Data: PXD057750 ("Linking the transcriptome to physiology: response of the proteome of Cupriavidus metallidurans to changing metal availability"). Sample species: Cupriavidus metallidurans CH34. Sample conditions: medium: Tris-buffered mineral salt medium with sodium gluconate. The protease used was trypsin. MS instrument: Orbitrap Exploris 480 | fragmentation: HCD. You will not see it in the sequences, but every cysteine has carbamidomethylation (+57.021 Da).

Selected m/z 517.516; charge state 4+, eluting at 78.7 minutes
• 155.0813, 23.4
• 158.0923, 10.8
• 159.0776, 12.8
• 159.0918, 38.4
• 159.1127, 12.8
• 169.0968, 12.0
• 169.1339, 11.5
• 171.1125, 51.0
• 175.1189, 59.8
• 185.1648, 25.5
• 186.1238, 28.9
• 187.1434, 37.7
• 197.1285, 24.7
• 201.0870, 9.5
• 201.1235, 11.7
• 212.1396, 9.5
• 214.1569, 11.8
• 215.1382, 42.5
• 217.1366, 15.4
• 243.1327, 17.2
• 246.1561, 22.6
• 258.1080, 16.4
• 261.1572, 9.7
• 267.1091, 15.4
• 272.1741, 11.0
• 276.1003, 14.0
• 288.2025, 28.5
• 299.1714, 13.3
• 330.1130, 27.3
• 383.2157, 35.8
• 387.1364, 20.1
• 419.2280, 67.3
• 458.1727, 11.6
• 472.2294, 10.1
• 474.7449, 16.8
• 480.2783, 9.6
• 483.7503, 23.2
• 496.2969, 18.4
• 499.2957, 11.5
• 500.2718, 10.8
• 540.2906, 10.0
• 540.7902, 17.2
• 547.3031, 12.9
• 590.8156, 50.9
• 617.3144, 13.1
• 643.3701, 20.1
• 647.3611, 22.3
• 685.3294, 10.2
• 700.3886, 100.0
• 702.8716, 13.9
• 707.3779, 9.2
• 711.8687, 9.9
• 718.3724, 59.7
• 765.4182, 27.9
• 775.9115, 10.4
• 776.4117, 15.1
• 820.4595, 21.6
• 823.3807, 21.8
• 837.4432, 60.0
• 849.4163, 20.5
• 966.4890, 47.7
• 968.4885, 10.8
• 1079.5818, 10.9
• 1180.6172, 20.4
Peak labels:
mz,ion
175.1189,y1 +R
246.1561,y2 +A
383.2157,y3 +H
496.2969,y4 +I
643.3701,y5 +F
700.3886,y6 +G
837.4432,y7 +H
419.2280,y7^2
966.4890,y8 +E
483.7503,y8^2
1079.5818,y9 +I
540.2906,y9^2
1180.6172,y10 +T
590.8156,y10^2
647.3611,y11^2 +I
711.8687,y12^2 +E
775.9115,y14^2 +GA
849.4163,y15^2 +M[+15.9949]
171.1125,b2 +GL
299.1714,b3 +Q
158.0923,y1-NH3
474.7449,y8-H2O^2
702.8716,y12-H2O^2
187.1434,internal IT-CO
197.1285,internal IT-H2O
201.0870,internal AE
215.1382,internal IT
243.1327,internal EI
258.1080,internal GAE
261.1572,internal FI
267.1091,internal EH
276.1003,internal AM[+15.9949]G
776.4117,y14^2 iso1
Potential peptides:
- GLQAM[+15.9949]GAEITIEHGFIHAR [99%]
Modifications: oxidation on M5
Formula: C90H143N27O27S
Monoisotopic mass: 2066.0367 Da
Cleavages seen: 16 of 18
From protein: UDP-N-acetylglucosamine 1-carboxyvinyltransferase (murA, Q1LIA4)
Species: Cupriavidus metallidurans
Neutral mass: 2066.035 Da